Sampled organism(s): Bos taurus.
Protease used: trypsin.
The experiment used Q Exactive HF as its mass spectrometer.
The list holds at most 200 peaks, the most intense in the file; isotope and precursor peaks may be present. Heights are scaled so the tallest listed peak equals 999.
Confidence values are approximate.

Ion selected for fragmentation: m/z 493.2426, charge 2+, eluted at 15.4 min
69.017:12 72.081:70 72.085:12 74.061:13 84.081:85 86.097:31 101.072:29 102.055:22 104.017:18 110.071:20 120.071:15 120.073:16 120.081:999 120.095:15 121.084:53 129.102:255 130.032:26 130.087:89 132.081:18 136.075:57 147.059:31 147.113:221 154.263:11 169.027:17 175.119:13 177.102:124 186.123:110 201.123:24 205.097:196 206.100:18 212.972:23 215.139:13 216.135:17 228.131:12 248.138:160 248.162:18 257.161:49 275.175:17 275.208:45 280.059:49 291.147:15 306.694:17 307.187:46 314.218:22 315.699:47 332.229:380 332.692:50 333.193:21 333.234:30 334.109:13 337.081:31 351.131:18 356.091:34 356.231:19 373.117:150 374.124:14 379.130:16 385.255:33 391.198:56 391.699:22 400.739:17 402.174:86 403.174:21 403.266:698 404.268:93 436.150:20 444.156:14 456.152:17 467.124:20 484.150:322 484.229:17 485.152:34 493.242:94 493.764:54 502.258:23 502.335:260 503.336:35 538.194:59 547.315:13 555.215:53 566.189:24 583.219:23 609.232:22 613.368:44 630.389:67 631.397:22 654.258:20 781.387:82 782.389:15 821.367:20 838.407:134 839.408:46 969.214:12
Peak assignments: 147.113 y1; 275.208 y2; 332.229 y3; 403.266 y4; 502.335 y5; 630.389 y6; 315.699 y6^2+; 781.387 y7; 391.198 y7^2+; 838.407 y8; 205.097 b2; 356.091 b3; 484.150 b4; 583.219 b5; 654.258 b6; 129.102 y1-H2O; 130.087 y1-NH3; 314.218 y3-H2O; 385.255 y4-H2O; 613.368 y6-NH3; 307.187 y6-NH3^2+; 467.124 b4-NH3; 566.189 b5-NH3; 821.367 b8-H2O; 177.102 a2; 456.152 a4; 493.242 p^2+; 186.123 internal-GK; 257.161 internal-AGK; 280.059 internal-C[Trioxidation]Q; 337.081 internal-GC[Trioxidation]Q; 356.231 internal-VAGK; 379.130 internal-C[Trioxidation]QV; 436.150 internal-GC[Trioxidation]QV; 72.081 imm. V; 84.081 imm. K-NH3; 101.072 imm. Q; 120.081 imm. F; 121.084 imm. F isotope; 206.100 b2 isotope; 333.234 y3 isotope; 391.699 y7^2+ isotope; 404.268 y4 isotope; 485.152 b4 isotope; 503.336 y5 isotope; 631.397 y6 isotope; 782.389 y7 isotope; 839.408 y8 isotope
Candidates: {"FGC[Trioxidation]QVAGKK": "90%"}
Mods: trioxidation on C3
Elemental formula: C41H68N12O14S
Theoretical neutral mass: 984.4699 Da
Intensity explained: 80%
Cleavages seen: 8 of 8
Protein: Ketohexokinase (Fructokinase) (KHK, Q0II75)
Organism: Bos taurus
Order not shown by the fragments: none